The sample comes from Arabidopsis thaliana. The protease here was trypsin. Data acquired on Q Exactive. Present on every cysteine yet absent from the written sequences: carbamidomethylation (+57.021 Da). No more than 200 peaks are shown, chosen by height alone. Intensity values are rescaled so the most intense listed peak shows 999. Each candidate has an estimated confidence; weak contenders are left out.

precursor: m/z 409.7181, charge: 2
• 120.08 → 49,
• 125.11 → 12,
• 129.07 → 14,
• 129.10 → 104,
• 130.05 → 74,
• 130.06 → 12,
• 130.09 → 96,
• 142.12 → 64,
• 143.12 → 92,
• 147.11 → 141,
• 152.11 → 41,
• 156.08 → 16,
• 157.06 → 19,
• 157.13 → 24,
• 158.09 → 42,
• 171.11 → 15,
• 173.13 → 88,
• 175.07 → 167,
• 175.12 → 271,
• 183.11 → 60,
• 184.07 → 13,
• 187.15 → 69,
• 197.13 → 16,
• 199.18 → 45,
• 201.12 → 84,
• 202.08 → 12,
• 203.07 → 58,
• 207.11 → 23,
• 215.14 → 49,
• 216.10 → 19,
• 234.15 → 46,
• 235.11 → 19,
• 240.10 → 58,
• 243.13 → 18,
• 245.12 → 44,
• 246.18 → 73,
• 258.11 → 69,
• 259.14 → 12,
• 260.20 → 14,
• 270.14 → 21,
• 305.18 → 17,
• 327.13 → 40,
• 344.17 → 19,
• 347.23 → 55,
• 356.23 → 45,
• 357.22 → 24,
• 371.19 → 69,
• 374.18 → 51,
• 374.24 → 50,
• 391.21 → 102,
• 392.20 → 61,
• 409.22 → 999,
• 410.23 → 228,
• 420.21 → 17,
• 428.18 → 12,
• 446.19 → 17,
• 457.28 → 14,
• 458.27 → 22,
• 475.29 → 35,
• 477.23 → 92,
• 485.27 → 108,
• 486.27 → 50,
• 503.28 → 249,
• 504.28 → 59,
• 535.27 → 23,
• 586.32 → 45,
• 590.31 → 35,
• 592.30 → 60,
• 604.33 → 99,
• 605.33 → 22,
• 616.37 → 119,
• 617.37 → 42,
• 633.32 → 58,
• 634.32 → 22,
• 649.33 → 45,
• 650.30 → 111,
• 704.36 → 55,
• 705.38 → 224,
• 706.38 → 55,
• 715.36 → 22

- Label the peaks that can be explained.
  503.28	y4
175.07	a2
147.11	y1
616.37	y5
485.27	y4-H2O
129.10	y1-H2O
130.09	y1-NH3
246.18	y2
371.19	internal IEQ
504.28	y4+i
203.07	b2
374.24	y3
356.23	y3-H2O
617.37	y5+i
357.22	y3-NH3

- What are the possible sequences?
  DSIEQVK
P(correct): 98%

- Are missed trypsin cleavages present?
  The peptide contains none.

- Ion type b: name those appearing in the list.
  b2.